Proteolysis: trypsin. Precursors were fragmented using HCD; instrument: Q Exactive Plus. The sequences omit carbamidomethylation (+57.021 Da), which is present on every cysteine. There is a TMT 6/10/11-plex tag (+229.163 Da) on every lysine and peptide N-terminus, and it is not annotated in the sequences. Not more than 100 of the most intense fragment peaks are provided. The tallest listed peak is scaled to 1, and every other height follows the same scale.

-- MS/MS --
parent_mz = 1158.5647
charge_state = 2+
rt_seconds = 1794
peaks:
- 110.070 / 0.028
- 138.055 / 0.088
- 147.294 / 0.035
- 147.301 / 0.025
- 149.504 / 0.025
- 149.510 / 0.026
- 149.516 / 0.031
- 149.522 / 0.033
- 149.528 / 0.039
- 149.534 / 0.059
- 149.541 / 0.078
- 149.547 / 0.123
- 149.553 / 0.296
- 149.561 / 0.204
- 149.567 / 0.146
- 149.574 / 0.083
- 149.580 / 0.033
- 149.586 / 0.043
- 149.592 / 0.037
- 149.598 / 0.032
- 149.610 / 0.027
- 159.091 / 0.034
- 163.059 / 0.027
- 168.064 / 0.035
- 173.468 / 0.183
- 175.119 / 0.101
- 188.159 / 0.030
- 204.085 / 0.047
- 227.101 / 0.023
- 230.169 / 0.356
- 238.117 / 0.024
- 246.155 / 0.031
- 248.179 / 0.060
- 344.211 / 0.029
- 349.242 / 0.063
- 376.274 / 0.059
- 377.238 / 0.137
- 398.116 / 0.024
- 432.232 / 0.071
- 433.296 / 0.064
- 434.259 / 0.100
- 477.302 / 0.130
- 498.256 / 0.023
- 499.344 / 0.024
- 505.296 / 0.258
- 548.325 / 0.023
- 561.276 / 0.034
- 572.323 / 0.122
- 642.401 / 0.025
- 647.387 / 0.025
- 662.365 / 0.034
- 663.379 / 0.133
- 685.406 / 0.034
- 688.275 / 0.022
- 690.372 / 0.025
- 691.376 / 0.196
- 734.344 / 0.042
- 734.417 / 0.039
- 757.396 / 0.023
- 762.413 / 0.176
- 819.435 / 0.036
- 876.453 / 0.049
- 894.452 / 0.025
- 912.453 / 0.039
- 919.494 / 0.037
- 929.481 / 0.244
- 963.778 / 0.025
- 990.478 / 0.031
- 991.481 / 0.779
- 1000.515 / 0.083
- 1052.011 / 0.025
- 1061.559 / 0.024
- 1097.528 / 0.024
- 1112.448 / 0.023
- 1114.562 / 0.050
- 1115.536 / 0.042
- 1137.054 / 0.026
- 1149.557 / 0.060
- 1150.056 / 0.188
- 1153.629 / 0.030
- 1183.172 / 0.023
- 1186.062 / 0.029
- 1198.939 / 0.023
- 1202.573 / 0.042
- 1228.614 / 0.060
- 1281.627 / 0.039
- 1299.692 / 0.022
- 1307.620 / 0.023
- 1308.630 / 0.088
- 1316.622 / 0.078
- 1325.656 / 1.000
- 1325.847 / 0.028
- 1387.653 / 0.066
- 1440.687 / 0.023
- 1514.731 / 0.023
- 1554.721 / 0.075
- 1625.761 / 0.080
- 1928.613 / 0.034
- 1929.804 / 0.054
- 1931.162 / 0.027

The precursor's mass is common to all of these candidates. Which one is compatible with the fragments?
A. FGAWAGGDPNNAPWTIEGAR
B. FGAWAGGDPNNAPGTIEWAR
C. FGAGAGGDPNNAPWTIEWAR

Answer: B

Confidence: 99%
Ion assignments:
  175.119 y1
  246.155 y2
  432.232 y3
  561.276 y4
  929.481 y8
  1000.515 y9
  1114.562 y10
  1228.614 y11
  1325.656 y12
  1440.687 y13
  1554.721 y15
  1625.761 y16
  377.238 b1
  434.259 b2
  505.296 b3
  691.376 b4
  762.413 b5
  819.435 b6
  876.453 b7
  991.481 b8
  1202.573 b10
  1316.622 b11
  1387.653 b12
  757.396 y6-18
  912.453 y8-17
  1097.528 y10-17
  1308.630 y12-17
  349.242 a1
  477.302 a3
  663.379 a4
  734.417 a5
  1149.557 prec-18^2
  1150.056 prec-17^2
  498.256 internal-PGTIE
  159.091 W immonium
  230.169 intact tag